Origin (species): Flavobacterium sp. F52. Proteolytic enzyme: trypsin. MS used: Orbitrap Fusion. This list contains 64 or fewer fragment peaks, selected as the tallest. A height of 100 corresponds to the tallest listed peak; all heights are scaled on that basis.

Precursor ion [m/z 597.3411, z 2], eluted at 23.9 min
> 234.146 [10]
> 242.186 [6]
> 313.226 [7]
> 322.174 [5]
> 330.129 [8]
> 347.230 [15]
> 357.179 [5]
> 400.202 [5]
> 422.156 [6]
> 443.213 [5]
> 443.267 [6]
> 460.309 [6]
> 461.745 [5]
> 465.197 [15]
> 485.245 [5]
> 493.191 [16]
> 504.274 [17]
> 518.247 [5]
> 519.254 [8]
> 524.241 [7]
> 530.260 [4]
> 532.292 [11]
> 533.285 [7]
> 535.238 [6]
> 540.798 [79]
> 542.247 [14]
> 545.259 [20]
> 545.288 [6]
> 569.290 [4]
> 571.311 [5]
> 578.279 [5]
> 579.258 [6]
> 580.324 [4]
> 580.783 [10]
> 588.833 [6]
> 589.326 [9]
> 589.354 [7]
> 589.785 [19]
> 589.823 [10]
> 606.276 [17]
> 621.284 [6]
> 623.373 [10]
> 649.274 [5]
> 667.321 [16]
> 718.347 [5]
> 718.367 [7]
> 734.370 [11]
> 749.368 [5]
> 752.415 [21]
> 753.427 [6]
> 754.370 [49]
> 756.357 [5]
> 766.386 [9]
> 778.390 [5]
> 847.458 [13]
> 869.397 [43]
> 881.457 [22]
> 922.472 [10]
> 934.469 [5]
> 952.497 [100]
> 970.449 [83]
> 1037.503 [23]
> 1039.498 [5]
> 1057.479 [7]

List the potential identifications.
1. LKAEEYLLSK | 99%

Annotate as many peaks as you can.
y2+ at 234.146, y3+ at 347.230, y4+ at 460.309, y5+ at 623.373, y6+ at 752.415, y7+ at 881.457, y8+ at 952.497, y9++ at 540.798, b2+ at 242.186, b3+ at 313.226, b5+ at 571.311, b6+ at 734.370, b7+ at 847.458, y9-NH3++ at 532.292, precursor-NH3++ at 588.833, AEE internal at 330.129, EEY internal at 422.156, AEEY internal at 493.191, EEYL internal at 535.238

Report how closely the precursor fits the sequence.
The m/z should be 597.3424 in theory, so the error is -2.3 ppm.

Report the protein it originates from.
NAD-dependent epimerase/dehydratase family protein (UN65_13215, A0AAI8CJ29, Flavobacterium columnare), residues 125 to 134 (other genes whose proteins hold it: 1).